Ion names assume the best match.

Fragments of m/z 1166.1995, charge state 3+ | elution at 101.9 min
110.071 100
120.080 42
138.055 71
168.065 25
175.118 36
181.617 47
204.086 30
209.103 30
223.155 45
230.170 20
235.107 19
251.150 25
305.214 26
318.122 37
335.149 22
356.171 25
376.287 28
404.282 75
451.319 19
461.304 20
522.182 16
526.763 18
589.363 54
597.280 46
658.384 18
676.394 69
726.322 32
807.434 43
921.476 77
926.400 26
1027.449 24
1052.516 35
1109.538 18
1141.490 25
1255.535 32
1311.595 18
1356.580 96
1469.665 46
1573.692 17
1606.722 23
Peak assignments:
175.118	y(1)
335.149	y(2)
597.280	y(4)
726.322	y(5)
926.400	y(7)
1027.449	y(8)
1141.490	y(9)
1255.535	y(10)
1356.580	y(11)
1469.665	y(12)
1606.722	y(13)
404.282	b(1)
461.304	b(2)
589.363	b(3)
676.394	b(4)
807.434	b(5)
921.476	b(6)
1052.516	b(7)
1109.538	b(8)
1311.595	b(10)
1573.692	b(12)
318.122	y(2)-NH3
658.384	b(4)-H2O
376.287	a(1)
209.103	internal-AH
223.155	internal-HI-CO
251.150	internal-HI
356.171	internal-FAH
110.071	imm(H)
120.080	imm(F)
305.214	tag ion
Best match: (tmtpro)-VGQSMNMGSDFDVFAHITNNTAEEYVC(cam)R
Estimated confidence: 99%
Elemental formula: C142[13C]7H227N39[15N]2O50S3
Monoisotopic mass: 3495.5818 Da
Intensity explained: 82%
Bond coverage: 21 of 27
Source protein: Protein-glutamine gamma-glutamyltransferase 2 (TGM2, P21980)
Residues: 479-506
Taxon: Homo sapiens
Neutral mass: 3495.577 Da
Order not fixed by the main ion series: S9-D10, F11-D12, V13-A15, A22-E23, Y25-V26

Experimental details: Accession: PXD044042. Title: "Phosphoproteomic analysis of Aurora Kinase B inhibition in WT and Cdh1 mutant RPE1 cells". Sample species: Homo sapiens. Sample details: strain: RPE1; material: cells; tmt mix: wild type and Cdh1 mutant, barasertib and untreated. The digestion used trypsin. Mass spectrometer Orbitrap Eclipse, fragmentation HCD.